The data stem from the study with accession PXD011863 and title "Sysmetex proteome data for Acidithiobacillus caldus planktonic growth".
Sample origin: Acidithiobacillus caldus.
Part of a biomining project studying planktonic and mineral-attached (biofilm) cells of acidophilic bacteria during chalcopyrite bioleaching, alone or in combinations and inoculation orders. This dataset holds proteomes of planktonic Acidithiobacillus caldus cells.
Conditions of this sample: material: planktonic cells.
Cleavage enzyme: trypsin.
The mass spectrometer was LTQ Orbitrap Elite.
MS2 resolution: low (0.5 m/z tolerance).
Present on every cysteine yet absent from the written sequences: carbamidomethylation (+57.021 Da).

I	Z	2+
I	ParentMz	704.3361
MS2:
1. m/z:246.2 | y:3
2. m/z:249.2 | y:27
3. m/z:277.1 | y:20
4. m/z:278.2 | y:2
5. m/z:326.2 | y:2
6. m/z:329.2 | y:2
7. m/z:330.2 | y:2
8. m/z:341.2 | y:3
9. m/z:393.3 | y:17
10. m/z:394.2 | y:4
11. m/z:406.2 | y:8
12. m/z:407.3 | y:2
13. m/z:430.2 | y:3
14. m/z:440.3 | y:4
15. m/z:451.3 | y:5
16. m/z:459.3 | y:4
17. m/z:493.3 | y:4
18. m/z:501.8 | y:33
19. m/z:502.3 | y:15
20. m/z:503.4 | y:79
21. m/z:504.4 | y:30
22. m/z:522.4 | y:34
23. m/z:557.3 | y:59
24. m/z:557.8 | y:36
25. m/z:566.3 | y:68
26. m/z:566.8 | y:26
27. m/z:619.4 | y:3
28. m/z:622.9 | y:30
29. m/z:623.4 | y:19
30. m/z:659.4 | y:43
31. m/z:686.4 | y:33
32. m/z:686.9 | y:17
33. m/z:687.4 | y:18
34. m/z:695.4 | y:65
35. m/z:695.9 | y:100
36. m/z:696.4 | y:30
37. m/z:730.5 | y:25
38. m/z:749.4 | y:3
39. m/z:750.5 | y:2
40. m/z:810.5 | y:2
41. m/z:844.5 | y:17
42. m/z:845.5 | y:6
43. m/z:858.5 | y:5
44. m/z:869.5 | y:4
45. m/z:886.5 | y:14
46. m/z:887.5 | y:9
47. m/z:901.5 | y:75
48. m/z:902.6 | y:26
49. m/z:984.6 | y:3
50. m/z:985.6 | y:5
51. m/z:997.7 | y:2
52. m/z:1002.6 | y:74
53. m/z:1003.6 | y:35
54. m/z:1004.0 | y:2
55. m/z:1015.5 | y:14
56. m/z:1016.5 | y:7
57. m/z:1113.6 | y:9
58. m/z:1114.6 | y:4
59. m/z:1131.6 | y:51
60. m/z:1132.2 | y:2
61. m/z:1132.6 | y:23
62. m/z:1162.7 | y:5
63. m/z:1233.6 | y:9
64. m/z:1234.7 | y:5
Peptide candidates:
- YLETGNAHEFAR 0.99
Monoisotopic mass: 1406.6579 Da
Precursor error: -0.2 ppm
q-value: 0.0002
Protein's organism: Acidithiobacillus caldus
Assigned peaks: y2 = 246.2, a2 = 249.2, b2 = 277.1, y3 = 393.3, y3 iso1 = 394.2, b3 = 406.2, b3 iso1 = 407.3, y8++ = 451.3, y9++ = 501.8, y4 = 522.4, y10++ = 566.3, y11++ = 622.9, y5 = 659.4, p-H2O++ = 695.4, y6 = 730.5, b7 = 749.4, y7 = 844.5, y7 iso1 = 845.5, a8 = 858.5, b8-NH3 = 869.5, b8 = 886.5, b8 iso1 = 887.5, y8 = 901.5, y8 iso1 = 902.6, y9-H2O = 984.6, y9-NH3 = 985.6, y9 = 1002.6, y9 iso1 = 1003.6, b9 = 1015.5, b9 iso1 = 1016.5, y10-H2O = 1113.6, y10 = 1131.6, b10 = 1162.7, b11 = 1233.6, b11 iso1 = 1234.7